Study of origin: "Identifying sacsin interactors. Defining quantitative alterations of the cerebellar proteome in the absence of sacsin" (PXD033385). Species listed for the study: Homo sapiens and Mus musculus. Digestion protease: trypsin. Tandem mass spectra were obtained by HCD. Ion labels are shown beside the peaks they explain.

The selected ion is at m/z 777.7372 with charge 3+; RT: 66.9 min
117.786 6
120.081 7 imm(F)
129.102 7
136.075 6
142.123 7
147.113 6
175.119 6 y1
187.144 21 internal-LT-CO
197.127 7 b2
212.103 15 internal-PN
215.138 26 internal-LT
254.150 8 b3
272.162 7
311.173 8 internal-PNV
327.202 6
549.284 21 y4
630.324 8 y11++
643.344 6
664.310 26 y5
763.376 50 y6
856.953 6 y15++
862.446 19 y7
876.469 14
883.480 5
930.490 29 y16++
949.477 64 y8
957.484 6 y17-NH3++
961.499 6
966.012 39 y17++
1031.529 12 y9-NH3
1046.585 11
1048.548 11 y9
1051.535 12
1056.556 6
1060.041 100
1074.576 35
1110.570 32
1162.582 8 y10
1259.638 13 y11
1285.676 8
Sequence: LT(-18.01)GM(+15.99)AFRVPTPNVSVVDLTC(+57.02)R
Est. probability: 75%
Observed mass: 2330.190 Da